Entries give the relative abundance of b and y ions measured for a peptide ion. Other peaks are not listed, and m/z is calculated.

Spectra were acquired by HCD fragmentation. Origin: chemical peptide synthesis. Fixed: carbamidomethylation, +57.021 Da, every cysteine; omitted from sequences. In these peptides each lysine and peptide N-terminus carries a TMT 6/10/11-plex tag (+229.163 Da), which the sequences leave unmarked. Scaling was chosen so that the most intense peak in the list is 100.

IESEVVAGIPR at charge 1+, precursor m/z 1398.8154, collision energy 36
175.119 7 y1+
272.172 16 y2+
343.254 12 b1+
442.277 9 y4+
472.297 16 b2+
513.314 7 y5+
559.329 9 b3+
612.383 6 y6+
688.371 70 b4+
711.451 20 y7+
787.440 82 b5+
840.494 4 y8+
886.508 67 b6+
927.526 30 y9+
957.545 45 b7+
1014.567 100 b8+
1127.651 40 b9+

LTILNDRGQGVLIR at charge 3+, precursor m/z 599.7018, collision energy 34
175.119 100 y1+
288.203 7 y2+
343.254 21 b1+
401.287 12 y3+
444.302 16 b2+
449.783 100 y8++
500.355 4 y4+
507.296 6 y9++
528.324 27 b7++
556.835 4 b8++
557.377 61 y5+
564.318 4 y10++
620.864 15 b9++
649.375 28 b10++
670.470 21 b4+
677.402 6 y12++
698.909 61 b11++
727.926 35 y13++
742.457 40 y7+
755.451 97 b12++
811.993 48 b13++
899.540 22 b6+

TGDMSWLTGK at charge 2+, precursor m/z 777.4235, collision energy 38
331.218 16 b1+
376.276 20 y1+
388.239 7 b2+
433.297 40 y2+
503.266 100 b3+
534.345 53 y3+
634.307 16 b4+
647.429 32 y4+
721.339 32 b5+
833.508 13 y5+
907.418 22 b6+
920.540 12 y6+
1020.502 15 b7+
1051.581 19 y7+
1121.550 6 b8+
1166.608 2 y8+
1178.571 2 b9+
1223.629 5 y9+

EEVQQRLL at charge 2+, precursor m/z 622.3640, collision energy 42
132.102 5 y1+
245.186 10 y2+
359.213 34 b1+
401.287 10 y3+
488.255 100 b2+
500.275 32 b6++
529.346 9 y4+
556.817 3 b7++
587.324 78 b3+
657.404 8 y5+
715.382 45 b4+
756.473 19 y6+
843.441 19 b5+
885.515 16 y7+

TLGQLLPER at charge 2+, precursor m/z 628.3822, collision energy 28
175.119 4 y1+
331.218 2 b1+
401.214 2 y3+
629.382 100 b4+
742.466 2 b5+
855.550 3 b6+

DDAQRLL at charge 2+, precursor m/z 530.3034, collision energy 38
132.102 22 y1+
245.186 10 y2+
345.197 37 b1+
401.287 8 y3+
408.214 99 b5++
460.224 100 b2+
464.756 21 b6++
531.261 68 b3+
600.383 76 y5+
659.320 30 b4+
715.410 56 y6+

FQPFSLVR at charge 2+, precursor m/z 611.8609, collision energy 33
175.119 100 y1+
274.187 5 y2+
377.239 50 b1+
387.271 3 y3+
474.303 5 y4+
505.297 75 b2+
602.350 3 b3+
621.372 3 y5+
718.425 59 y6+
749.418 13 b4+
836.450 32 b5+
846.483 34 y7+
949.534 41 b6+
1048.603 26 b7+

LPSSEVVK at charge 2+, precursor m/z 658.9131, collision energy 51
343.254 100 b1+
376.276 98 y1+
440.307 5 b2+
475.344 53 y2+
527.339 7 b3+
574.413 18 y3+
614.371 11 b4+
703.455 4 y4+
743.414 18 b5+
790.487 4 y5+
842.482 3 b6+
877.519 5 y6+
974.572 4 y7+

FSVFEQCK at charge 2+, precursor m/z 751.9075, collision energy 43
376.276 35 y1+
377.239 68 b1+
464.271 100 b2+
536.306 36 y2+
563.339 50 b3+
664.365 23 y3+
710.407 27 b4+
793.408 14 y4+
839.450 20 b5+
940.476 16 y5+
967.509 7 b6+
1039.544 3 y6+
1126.576 5 y7+

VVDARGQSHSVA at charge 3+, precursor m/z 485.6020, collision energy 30
189.123 6 y2+
329.239 3 b1+
456.736 48 y9++
478.280 3 b7++
521.796 16 b8++
543.334 100 b3+
590.325 35 b9++
633.841 26 b10++
683.375 3 b11++

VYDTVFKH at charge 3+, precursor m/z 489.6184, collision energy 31
156.077 74 y1+
257.171 10 y2++
329.239 7 b1+
330.705 32 y3++
380.239 9 y4++
430.763 21 y5++
492.302 14 b2+
513.335 53 y2+
607.329 82 b3+
656.389 100 b7++
660.403 54 y3+
708.377 85 b4+
759.471 6 y4+
807.445 41 b5+
954.513 12 b6+

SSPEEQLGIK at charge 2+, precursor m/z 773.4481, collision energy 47
317.202 100 b1+
376.276 49 y1+
404.234 74 b2+
489.360 15 y2+
546.381 40 y3+
630.330 44 b4+
659.465 15 y4+
759.372 41 b5+
787.524 4 y5+
887.431 32 b6+
916.567 4 y6+
1000.515 4 b7+
1057.536 6 b8+